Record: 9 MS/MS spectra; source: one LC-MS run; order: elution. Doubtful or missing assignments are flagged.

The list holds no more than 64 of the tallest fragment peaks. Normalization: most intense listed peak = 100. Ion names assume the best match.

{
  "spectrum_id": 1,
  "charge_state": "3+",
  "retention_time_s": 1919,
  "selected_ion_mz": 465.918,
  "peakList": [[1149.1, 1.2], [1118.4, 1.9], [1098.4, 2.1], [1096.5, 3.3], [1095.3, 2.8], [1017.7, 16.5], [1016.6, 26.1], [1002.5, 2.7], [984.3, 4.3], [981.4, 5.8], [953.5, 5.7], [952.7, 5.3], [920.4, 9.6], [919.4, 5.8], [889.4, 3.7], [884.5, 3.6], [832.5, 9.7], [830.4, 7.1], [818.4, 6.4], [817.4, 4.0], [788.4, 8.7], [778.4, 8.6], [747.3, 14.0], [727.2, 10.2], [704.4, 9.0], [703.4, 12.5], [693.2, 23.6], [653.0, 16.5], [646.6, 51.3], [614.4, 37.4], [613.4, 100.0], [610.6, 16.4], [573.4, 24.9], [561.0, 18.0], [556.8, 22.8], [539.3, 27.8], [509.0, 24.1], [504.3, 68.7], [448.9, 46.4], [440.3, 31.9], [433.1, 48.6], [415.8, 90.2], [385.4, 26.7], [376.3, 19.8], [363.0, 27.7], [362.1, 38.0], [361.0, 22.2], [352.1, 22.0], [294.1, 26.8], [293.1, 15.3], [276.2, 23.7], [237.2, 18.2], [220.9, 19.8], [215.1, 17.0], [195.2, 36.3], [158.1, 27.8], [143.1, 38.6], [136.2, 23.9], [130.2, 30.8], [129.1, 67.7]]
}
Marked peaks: nothing assigned
Suggested sequence: no reliable match

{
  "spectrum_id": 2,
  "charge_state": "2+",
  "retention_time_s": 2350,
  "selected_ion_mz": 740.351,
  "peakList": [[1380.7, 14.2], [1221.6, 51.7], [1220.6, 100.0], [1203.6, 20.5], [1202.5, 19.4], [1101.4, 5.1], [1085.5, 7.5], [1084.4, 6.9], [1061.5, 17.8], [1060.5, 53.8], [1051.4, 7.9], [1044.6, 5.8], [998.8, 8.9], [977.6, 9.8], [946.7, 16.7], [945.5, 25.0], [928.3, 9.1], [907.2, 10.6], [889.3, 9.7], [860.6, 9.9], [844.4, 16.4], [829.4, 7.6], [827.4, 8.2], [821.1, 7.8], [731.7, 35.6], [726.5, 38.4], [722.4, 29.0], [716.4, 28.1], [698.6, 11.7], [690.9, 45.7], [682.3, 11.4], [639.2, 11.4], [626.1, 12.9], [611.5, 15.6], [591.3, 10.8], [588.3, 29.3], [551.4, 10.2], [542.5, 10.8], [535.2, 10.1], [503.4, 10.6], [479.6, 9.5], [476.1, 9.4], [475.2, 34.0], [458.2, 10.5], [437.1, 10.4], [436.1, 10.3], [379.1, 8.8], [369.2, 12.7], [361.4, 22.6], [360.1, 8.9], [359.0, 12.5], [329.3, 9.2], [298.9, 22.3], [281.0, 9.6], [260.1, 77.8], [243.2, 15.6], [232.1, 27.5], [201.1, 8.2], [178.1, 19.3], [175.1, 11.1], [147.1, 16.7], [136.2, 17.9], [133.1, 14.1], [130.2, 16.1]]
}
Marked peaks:
mz,ion
147.1,y1
260.1,y2
361.4,y3
475.2,y4
588.3,y5
716.4,y6
844.4,y7
945.5,y8
1060.5,y9
1220.6,y10
1380.7,y11
690.9,y11^2+
535.2,b4
243.2,y2-NH3
458.2,y4-NH3
1101.4,b9-H2O
1202.5,b10-H2O
232.1,a2
731.7,prec-H2O^2+
476.1,y4 isotope
946.7,y8 isotope
1061.5,y9 isotope
1221.6,y10 isotope
Suggested sequence: VC[Carbamidomethyl]C[Carbamidomethyl]DTQQLNTLK
ID confidence: confident, 99%

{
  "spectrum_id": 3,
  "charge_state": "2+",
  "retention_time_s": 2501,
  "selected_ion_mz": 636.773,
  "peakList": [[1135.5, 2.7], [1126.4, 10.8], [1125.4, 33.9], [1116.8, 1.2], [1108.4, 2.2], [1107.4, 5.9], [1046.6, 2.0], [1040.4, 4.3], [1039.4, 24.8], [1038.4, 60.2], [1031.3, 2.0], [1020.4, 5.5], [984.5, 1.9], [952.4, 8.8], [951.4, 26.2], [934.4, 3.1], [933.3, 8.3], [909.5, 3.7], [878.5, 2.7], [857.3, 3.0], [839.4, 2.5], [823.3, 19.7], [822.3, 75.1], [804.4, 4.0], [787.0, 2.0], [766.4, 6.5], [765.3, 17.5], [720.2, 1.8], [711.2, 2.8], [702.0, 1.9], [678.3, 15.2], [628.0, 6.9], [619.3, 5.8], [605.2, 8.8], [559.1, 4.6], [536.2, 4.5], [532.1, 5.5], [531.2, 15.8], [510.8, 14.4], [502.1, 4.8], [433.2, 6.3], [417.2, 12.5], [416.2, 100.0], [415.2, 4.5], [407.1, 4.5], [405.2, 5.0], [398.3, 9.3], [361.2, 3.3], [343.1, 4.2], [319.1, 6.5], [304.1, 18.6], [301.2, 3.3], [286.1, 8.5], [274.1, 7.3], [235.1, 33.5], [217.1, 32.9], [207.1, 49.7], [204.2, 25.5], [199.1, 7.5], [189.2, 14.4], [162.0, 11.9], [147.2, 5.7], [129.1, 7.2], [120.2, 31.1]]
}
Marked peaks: nothing assigned
Suggested sequence: no confident match

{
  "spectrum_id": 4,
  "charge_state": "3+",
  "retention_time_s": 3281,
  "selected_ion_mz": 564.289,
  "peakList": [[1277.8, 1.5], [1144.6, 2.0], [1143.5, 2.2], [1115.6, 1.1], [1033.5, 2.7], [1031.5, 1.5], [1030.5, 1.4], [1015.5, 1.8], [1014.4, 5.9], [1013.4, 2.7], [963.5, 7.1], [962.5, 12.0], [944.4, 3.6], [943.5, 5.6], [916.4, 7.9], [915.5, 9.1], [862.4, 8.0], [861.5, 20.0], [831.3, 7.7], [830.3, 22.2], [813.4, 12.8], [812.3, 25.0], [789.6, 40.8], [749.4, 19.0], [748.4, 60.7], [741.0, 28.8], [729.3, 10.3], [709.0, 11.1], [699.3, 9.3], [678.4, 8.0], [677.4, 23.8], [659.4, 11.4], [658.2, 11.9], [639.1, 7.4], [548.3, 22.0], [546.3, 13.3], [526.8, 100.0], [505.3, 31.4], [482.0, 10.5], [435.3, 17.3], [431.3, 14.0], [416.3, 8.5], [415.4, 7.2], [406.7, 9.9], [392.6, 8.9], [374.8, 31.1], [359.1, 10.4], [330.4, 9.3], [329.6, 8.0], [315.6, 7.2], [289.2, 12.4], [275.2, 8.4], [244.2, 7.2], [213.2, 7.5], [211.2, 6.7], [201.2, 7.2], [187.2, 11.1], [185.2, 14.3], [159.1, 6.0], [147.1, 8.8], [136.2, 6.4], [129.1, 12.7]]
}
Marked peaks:
mz,ion
147.1,y1
275.2,y2
435.3,y3
548.3,y4
677.4,y5
748.4,y6
374.8,y6^2+
861.5,y7
431.3,y7^2+
962.5,y8
482.0,y8^2+
1033.5,y9
639.1,y11^2+
741.0,y13^2+
789.6,y14^2+
526.8,y14^3+
211.2,b2
658.2,b6
329.6,b6^2+
729.3,b7
830.3,b8
943.5,b9
1014.4,b10
1143.5,b11
709.0,b13^2+
129.1,y1-H2O
812.3,b8-H2O
406.7,b8-H2O^2+
678.4,y5 isotope
749.4,y6 isotope
813.4,b8-H2O isotope
831.3,b8 isotope
862.4,y7 isotope
944.4,b9 isotope
963.5,y8 isotope
1015.5,b10 isotope
Suggested sequence: LPGM[Oxidation]NEATLAEIC[Carbamidomethyl]KK
ID confidence: confident, 99%

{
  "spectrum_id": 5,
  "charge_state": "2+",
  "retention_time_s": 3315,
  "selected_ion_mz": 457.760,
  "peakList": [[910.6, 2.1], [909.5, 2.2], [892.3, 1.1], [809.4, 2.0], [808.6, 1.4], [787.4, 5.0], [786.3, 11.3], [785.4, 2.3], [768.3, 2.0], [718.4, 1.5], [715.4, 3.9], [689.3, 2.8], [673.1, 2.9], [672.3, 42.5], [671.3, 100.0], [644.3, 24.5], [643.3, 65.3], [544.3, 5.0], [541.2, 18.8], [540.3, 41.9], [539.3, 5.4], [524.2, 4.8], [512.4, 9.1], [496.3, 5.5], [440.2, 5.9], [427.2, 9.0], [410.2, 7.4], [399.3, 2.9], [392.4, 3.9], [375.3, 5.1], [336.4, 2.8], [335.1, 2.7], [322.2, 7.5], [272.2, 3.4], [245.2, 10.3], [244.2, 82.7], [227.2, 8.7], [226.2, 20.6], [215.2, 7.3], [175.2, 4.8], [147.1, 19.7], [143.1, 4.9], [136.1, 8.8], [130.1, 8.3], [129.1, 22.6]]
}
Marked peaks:
mz,ion
147.1,y1
244.2,y2
375.3,y3
689.3,y6
786.3,y7
226.2,b2
540.3,b5
671.3,b6
129.1,y1-H2O
512.4,a5
643.3,a6
541.2,b5 isotope
672.3,b6 isotope
787.4,y7 isotope
Suggested sequence: KPTVNMPK
ID confidence: confident, 99%

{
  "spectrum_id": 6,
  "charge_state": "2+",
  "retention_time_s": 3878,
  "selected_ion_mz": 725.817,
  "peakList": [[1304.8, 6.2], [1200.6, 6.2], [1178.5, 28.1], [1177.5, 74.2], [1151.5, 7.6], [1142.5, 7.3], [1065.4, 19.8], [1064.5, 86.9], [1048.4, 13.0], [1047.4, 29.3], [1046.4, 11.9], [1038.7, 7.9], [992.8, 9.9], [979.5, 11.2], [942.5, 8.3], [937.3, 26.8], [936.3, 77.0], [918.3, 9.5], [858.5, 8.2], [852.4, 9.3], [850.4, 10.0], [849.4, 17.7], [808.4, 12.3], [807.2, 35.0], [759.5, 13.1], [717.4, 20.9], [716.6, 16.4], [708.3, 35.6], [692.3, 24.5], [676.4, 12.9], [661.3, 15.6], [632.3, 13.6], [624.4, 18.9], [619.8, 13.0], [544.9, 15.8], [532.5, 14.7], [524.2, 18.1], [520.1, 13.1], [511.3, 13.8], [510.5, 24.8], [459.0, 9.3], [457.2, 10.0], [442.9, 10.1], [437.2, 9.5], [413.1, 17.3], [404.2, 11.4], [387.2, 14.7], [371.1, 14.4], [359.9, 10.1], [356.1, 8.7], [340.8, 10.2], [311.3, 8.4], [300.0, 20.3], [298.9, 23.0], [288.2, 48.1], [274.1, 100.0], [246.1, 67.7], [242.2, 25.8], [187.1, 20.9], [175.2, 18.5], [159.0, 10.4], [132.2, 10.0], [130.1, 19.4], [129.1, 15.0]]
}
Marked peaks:
mz,ion
175.2,y1
288.2,y2
692.3,y5
807.2,y6
404.2,y6^2+
936.3,y7
1064.5,y8
1177.5,y9
274.1,b2
387.2,b3
918.3,y7-H2O
1046.4,y8-H2O
1047.4,y8-NH3
246.1,a2
159.0,imm(W)
808.4,y6 isotope
937.3,y7 isotope
1065.4,y8 isotope
1178.5,y9 isotope
Suggested sequence: SWLQEDC[Carbamidomethyl]EDIR
ID confidence: confident, 99%

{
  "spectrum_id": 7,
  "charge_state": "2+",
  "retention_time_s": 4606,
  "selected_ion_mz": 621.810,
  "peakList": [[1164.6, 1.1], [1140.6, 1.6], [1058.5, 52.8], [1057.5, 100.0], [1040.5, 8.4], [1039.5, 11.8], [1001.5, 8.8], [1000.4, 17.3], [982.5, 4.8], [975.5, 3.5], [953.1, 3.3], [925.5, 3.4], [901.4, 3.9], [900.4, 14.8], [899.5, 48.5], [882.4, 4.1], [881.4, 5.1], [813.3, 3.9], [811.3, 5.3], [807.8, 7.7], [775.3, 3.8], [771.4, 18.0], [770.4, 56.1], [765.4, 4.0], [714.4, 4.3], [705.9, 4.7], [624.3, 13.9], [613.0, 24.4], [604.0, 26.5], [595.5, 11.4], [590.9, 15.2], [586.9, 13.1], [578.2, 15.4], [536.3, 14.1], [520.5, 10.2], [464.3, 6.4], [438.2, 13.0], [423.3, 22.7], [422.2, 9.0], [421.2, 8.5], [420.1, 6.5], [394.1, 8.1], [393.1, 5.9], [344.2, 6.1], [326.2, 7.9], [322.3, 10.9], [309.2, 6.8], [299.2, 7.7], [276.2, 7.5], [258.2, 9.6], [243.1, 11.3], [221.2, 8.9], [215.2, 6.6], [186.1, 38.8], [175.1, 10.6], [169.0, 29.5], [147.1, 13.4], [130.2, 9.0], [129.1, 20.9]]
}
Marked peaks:
mz,ion
175.1,y1
322.3,y2
423.3,y3
536.3,y4
770.4,y6
899.5,y7
1000.4,y8
1057.5,y9
186.1,b2
243.1,b3
344.2,b4
881.4,y7-H2O
982.5,y8-H2O
1039.5,y9-H2O
520.5,y9-H2O^2+
169.0,b2-NH3
326.2,b4-H2O
215.2,a3
613.0,prec-H2O^2+
771.4,y6 isotope
900.4,y7 isotope
1001.5,y8 isotope
1040.5,y9-H2O isotope
1058.5,y9 isotope
Suggested sequence: GQGTEFSLTFR
ID confidence: confident, 99%

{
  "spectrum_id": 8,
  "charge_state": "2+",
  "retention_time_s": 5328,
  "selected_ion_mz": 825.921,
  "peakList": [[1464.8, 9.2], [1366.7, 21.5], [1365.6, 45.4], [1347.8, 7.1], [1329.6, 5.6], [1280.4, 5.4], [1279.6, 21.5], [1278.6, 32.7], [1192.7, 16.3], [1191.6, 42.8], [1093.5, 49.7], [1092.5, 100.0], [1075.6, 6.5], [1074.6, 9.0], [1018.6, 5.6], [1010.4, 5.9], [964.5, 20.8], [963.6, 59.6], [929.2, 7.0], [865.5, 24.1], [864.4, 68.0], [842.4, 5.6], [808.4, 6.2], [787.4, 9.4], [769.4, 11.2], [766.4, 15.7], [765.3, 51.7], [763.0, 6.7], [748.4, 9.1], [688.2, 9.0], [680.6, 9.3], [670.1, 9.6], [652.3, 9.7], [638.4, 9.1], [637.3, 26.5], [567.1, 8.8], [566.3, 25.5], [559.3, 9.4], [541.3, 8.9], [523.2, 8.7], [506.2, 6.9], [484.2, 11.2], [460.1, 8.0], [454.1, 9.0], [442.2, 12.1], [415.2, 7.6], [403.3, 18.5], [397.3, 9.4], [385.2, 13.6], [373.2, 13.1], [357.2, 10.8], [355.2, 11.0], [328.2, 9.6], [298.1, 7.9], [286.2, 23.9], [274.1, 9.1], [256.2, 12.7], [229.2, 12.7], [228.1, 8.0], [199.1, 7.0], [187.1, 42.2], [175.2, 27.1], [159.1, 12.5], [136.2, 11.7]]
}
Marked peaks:
mz,ion
175.2,y1
403.3,y3
566.3,y4
637.3,y5
765.3,y6
864.4,y7
963.6,y8
1092.5,y9
1191.6,y10
1278.6,y11
1365.6,y12
1464.8,y13
187.1,b2
286.2,b3
373.2,b4
460.1,b5
559.3,b6
688.2,b7
787.4,b8
385.2,y3-H2O
748.4,y6-NH3
1074.6,y9-H2O
1347.8,y12-H2O
355.2,b4-H2O
442.2,b5-H2O
541.3,b6-H2O
769.4,b8-H2O
159.1,a2
136.2,imm(Y)
567.1,y4 isotope
638.4,y5 isotope
766.4,y6 isotope
865.5,y7 isotope
964.5,y8 isotope
1093.5,y9 isotope
1192.7,y10 isotope
1279.6,y11 isotope
1366.7,y12 isotope
Suggested sequence: GEVSSVEVVQAYIDR
ID confidence: confident, 99%

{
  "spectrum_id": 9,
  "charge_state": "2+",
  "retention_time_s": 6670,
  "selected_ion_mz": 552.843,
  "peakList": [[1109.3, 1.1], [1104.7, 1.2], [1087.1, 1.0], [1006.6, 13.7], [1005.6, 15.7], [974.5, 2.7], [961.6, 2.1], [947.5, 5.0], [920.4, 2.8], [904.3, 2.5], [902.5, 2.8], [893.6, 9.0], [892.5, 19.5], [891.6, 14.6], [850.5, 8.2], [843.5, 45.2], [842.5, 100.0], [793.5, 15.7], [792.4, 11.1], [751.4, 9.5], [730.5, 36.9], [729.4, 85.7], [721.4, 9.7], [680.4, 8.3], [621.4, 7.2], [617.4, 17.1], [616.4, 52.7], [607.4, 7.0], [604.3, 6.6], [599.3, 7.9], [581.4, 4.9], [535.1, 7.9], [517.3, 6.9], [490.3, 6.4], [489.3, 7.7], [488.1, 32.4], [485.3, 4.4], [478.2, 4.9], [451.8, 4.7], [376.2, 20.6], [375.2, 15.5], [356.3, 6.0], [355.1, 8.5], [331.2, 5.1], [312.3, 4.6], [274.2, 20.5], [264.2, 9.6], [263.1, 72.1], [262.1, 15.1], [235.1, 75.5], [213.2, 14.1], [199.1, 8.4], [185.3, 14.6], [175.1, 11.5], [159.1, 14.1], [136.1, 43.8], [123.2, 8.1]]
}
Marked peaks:
mz,ion
175.1,y1
262.1,y2
375.2,y3
488.1,y4
616.4,y5
729.4,y6
842.5,y7
1005.6,y8
263.1,b2
376.2,b3
489.3,b4
617.4,b5
235.1,a2
902.5,a8
136.1,imm(Y)
Suggested sequence: VYILQLLSR
ID confidence: confident, 99%

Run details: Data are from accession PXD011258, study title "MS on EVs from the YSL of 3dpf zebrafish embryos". The analysed material came from Danio rerio. The study characterises extracellular vesicles (exosomes) in zebrafish using CD63-pHluorin as a marker. EVs from cultured zebrafish fibroblasts were profiled first. Then EVs from dissociated 3 dpf embryos expressing CD63-pHluorin in the yolk syncytial layer were enriched by GFP-trap and compared with a background pull-down from non-expressing control embryos. Recorded for this sample: material: extracellular vesicles. For digestion, trypsin was used. Which instrument and fragmentation? LTQ Orbitrap and HCD. The fragment scans are low resolution (about ±0.5 m/z).